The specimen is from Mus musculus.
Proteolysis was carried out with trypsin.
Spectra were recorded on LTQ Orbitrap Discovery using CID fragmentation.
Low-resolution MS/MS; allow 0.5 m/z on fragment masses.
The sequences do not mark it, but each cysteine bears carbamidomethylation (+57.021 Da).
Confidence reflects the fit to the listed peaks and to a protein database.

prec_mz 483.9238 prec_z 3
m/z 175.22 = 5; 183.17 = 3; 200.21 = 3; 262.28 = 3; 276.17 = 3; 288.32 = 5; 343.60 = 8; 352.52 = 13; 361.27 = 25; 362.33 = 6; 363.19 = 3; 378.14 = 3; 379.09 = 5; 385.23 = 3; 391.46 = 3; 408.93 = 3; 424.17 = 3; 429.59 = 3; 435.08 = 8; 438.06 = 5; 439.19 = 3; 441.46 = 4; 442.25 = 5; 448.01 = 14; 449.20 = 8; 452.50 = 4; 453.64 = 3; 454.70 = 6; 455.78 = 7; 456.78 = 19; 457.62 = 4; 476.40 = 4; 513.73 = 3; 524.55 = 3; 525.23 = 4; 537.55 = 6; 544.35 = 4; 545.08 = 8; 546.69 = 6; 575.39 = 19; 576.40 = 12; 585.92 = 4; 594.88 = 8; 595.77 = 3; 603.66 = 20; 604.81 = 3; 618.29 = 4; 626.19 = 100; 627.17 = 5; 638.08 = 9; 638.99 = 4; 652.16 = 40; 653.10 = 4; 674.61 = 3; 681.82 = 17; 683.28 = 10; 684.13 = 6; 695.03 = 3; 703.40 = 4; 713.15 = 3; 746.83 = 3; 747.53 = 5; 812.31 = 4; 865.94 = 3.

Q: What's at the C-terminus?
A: R = arginine.

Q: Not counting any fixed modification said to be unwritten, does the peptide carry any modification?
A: Yes, the following: oxidation on M1.

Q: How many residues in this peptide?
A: Length: 12 residues.

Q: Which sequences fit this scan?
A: M[Oxidation]PNQFLKVDVSR
Certainty: very strong, 99%

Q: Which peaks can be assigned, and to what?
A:
175.22 → y1
262.28 → y2
352.52 → y6^2
361.27 → y3
362.33 → y3 M+1
408.93 → y7^2
435.08 → y11^3
476.40 → y4
545.08 → b9^2
575.39 → y5
603.66 → y10^2
652.16 → y11^2
703.40 → y6
747.53 → b6

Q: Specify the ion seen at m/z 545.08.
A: Assignment for m/z 545.08: b9^2, i.e. the first 9 residues (MPNQFLKVD), charge 2+.

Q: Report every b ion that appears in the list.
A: b6 and b9.

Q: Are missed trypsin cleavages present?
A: 1 skipped, after K7.

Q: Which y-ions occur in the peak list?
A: y1, y2, y3, y4, y5, y6, y7, y10 and y11.